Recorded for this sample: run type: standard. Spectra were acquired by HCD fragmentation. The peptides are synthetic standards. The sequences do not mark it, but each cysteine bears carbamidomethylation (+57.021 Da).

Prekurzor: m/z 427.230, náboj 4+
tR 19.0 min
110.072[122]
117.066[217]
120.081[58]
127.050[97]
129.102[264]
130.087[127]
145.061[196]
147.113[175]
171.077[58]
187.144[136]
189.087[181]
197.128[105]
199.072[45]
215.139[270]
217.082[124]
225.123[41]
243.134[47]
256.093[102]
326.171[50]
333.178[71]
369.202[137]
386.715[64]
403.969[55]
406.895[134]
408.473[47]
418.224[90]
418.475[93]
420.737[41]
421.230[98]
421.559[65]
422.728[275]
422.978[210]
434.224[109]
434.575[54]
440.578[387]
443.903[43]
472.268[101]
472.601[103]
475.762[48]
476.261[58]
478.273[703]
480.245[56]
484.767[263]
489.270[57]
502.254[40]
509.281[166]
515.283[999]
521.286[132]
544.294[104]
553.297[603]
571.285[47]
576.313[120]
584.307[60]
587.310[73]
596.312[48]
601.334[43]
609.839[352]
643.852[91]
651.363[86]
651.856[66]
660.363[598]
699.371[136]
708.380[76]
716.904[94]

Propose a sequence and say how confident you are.
GSELTLHQRIHTGEK (near certain)

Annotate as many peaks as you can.
y1 147.11
y3 333.18
y4 434.22
y5 571.29
y7(2+) 420.74
y8(2+) 484.77
y9(2+) 553.30
y9(3+) 369.20
y10(2+) 609.84
y10(3+) 406.90
y11(2+) 660.36
y11(3+) 440.58
y12(2+) 716.90
y12(3+) 478.27
y13(3+) 521.29
b2 145.06
y1-H2O 129.10
y1-NH3 130.09
y8-H2O(2+) 475.76
y9-H2O(2+) 544.29
y11-H2O(2+) 651.36
y11-NH3(2+) 651.86
b2-H2O 127.05
b3-H2O 256.09
a2 117.07
precursor-H2O(4+) 422.73
precursor-NH3(4+) 422.98
int(LT-CO) 187.14
int(SE-CO) 189.09
int(LT-H2O) 197.13
int(SE-H2O) 199.07
int(LT) 215.14
int(SE) 217.08
int(EL-H2O) 225.12
int(EL) 243.13
immonium H 110.07